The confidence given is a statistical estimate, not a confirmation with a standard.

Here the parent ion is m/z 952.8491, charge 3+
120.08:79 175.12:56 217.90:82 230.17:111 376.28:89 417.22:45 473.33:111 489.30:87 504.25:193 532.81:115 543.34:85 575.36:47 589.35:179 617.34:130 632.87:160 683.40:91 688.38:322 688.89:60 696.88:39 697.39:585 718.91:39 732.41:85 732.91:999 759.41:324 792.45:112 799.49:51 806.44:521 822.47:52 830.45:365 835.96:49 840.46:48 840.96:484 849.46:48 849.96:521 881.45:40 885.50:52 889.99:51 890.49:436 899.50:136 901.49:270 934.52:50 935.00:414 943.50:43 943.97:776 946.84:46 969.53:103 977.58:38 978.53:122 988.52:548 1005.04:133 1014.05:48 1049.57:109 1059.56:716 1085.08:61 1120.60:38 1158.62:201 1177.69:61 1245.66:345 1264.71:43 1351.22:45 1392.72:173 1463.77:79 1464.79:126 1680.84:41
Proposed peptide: (tmt)-K(tmt)NFESLSEAFSVASAAAALSQNR
Confidence: near certain
Modifications: a TMT 6/10/11-plex tag on the N-terminus and a TMT 6/10/11-plex tag on K1 | Chemical formula: C119[13C]8H204N32[15N]2O40 | Monoisotopic mass: 2855.5183 Da | Error: +2.5 ppm | Backbone bonds with an ion: 18 of 22 | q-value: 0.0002 | From protein: Dolichyl-diphosphooligosaccharide--protein glycosyltransferase subunit 2 (Rpn2, P25235) | Stretches of unproven order: K1-E4, Q21-N22
What each peak is:
732.91: b9^2
1059.56: y11
697.39: b8^2
988.52: y10
806.44: b10^2
849.96: b11^2
840.96: b11-H2O^2
890.49: b12-H2O^2
830.45: y8
1245.66: y13
759.41: y7
688.38: y6
901.49: y9
1158.62: y12
504.25: y4
589.35: b6^2
1392.72: y14
632.87: b7^2
899.50: b12^2
1005.04: b15-H2O^2
617.34: y5
978.53: b14^2
532.81: b5^2
230.17: tag ion
1049.57: b16^2
969.53: b14-H2O^2
489.30: b4^2
120.08: imm(F)
1463.77: y15
1085.08: b17^2
175.12: y1
1014.05: b15^2
946.84: precursor-H2O^3
417.22: y3
977.58: b4
1120.60: b18^2

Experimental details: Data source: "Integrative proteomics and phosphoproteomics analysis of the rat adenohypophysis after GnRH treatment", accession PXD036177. The biological material was derived from Rattus norvegicus. The sample: material: adenohypophysis; multiplexed conditions: negative control and GnRH (gonadorelin) treated. Digestion was done with trypsin. Fragmentation was carried out by HCD, with Q Exactive HF as the instrument.